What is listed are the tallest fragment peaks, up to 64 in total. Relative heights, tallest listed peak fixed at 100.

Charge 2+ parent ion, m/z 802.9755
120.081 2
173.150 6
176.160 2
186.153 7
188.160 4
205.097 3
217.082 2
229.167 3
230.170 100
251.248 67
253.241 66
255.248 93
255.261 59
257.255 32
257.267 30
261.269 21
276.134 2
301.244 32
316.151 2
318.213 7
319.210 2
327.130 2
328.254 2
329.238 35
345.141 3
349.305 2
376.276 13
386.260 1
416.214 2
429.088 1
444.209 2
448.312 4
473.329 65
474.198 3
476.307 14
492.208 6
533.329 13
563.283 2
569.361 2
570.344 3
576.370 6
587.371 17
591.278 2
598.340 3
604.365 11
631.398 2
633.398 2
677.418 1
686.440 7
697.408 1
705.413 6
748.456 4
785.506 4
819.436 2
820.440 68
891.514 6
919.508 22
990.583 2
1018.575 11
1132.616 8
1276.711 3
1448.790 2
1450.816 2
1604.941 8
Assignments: y1 +K[TMT6plex] 376.276 | y2 +P 473.329 | y3 +N 587.371 | y4 +V 686.440 | y5 +V 785.506 | y10 1276.711 | b1 +[TMT6plex]-V 329.238 | b2 +F 476.307 | b3 +G 533.329 | b4 +A 604.365 | b5 +T 705.413 | b6 +D 820.440 | b7 +V 919.508 | b8 +V 1018.575 | b9 +N 1132.616 | y3-H2O 569.361 | y3-NH3 570.344 | a1 301.244 | a2 448.312 | a4 576.370 | a5 677.418 | a7 891.514 | a8 990.583 | p 1604.941 | int(FGA) 276.134 | int(TDV) 316.151 | int(GATD) 345.141 | immonium F 120.081 | cleaved tag 230.170
Suggested sequence: [TMT6plex]-VFGATDVVNPK[TMT6plex], probability 99%
Mods: a TMT 6/10/11-plex tag on the N-terminus and a TMT 6/10/11-plex tag on K11
Precursor error: +1.6 ppm
Protein match: Alcohol dehydrogenase 1-like (A0A3Q2GMJ4)
Location: 235-245
Protein's organism: Cyprinodon variegatus

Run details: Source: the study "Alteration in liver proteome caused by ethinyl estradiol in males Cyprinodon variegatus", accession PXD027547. The sample is from Cyprinodon variegatus. Conditions of this sample: run type: fraction series; material: liver; sex: male; TMT mix: 5 ethinyl estradiol 100 ng/L pools and 5 solvent control (DMSO) pools; time: 7 days exposure. The digestion used trypsin. Analysis was carried out on LTQ Orbitrap Elite.